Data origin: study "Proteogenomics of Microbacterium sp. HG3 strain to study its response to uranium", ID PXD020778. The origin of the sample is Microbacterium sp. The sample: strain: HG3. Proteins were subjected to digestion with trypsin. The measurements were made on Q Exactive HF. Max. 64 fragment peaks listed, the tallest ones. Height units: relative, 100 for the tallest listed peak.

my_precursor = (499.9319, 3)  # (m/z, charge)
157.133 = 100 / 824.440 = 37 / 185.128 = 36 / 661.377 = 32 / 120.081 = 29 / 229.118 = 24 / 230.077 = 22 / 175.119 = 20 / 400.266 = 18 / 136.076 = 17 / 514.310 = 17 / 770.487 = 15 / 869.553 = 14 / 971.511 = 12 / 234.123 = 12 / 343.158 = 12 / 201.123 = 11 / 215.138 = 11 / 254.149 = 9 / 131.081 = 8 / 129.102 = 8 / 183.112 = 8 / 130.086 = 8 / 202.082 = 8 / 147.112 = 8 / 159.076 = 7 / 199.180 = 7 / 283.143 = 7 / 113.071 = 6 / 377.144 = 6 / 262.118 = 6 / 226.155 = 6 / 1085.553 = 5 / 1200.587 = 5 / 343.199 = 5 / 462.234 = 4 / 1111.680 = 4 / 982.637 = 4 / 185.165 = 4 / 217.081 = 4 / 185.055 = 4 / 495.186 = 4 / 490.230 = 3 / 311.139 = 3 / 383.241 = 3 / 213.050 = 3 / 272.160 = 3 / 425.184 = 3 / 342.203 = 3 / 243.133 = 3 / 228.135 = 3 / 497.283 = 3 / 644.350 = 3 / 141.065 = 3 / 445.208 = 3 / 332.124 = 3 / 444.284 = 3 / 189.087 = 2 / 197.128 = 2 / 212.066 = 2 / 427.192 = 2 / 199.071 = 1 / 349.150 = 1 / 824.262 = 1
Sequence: ALLDNFYFNPKR (confidence 99%)
Mods: none
Chemical formula: C71H104N18O18
Monoisotopic mass: 1496.7776 Da
Error: -2.5 ppm
Matched intensity: 73%
Bond coverage: 9 of 11
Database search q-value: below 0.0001
Precursor neutral mass: 1496.774 Da
Order taken from the database: A1-L2, P10-K11
Peak assignments: 120.081 -> immonium F, 136.076 -> immonium Y, 157.133 -> a2, 175.119 -> y1, 185.128 -> b2, 201.123 -> LD-CO internal, 202.082 -> DN-CO internal, 226.155 -> PK internal, 229.118 -> LD internal, 230.077 -> DN internal, 234.123 -> NF-CO internal, 262.118 -> NF internal, 283.143 -> FY-CO internal, 311.139 -> FY internal, 342.203 -> LLD internal, 343.158 -> LDN internal, 377.144 -> DNF internal, 383.241 -> y3-NH3, 400.266 -> y3, 425.184 -> NFY internal, 490.230 -> LDNF internal, 497.283 -> y4-NH3, 514.310 -> y4, 644.350 -> y5-NH3, 661.377 -> y5, 824.440 -> y6, 971.511 -> y7, 1085.553 -> y8, 1200.587 -> y9